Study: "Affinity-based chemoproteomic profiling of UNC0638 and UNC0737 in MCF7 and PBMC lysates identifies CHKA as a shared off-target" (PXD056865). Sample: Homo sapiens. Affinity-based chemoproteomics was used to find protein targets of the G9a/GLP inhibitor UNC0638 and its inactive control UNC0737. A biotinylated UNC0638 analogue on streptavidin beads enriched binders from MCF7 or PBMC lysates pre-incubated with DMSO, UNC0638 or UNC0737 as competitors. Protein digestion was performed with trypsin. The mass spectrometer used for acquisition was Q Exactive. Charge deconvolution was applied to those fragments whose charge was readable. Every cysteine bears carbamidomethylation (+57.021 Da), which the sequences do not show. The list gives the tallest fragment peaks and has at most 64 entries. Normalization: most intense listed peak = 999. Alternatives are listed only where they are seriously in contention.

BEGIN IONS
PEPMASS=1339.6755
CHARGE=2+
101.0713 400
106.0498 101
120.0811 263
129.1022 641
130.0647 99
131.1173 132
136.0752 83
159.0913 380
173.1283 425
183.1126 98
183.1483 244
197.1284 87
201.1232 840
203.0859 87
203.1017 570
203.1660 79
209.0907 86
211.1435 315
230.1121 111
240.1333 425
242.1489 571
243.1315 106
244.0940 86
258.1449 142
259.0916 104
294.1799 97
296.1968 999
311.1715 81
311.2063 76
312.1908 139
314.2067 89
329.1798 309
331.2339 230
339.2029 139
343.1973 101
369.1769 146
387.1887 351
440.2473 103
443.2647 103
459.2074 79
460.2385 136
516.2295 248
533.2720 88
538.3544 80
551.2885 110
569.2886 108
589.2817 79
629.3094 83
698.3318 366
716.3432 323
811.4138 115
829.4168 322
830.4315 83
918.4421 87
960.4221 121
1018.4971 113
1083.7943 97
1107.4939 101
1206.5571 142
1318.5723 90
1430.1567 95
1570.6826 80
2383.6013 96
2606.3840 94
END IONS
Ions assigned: 101.0713 -> Imm-Q | 106.0498 -> y1 | 120.0811 -> Imm-F | 173.1283 -> a2 | 183.1126 -> b2-H2O | 201.1232 -> b2 | 203.1017 -> y2 | 294.1799 -> internal PLT-H2O | 296.1968 -> b3-H2O | 311.1715 -> internal SIQ-H2O | 312.1908 -> internal PLT | 314.2067 -> b3 | 329.1798 -> internal SIQ | 339.2029 -> internal IQP | 343.1973 -> internal LTQ | 369.1769 -> internal EEK-H2O | 387.1887 -> internal EEK | 440.2473 -> internal QPLT | 459.2074 -> internal SLEE | 460.2385 -> y4 | 516.2295 -> internal EEKE | 569.2886 -> internal PLTQE | 589.2817 -> y5 | 698.3318 -> internal PLTQEE | 918.4421 -> y8
What it could be: {"LSIQPLTQEEFDFVLSLEEKEPS": 0.90}
Modified residues: none | Formula: C121H188N26O42 | Theoretical neutral mass: 2677.3374 Da | Intensity explained: 50% | Order not shown by the fragments: L1-S2, Q4-L15, S16-E18, K20-E21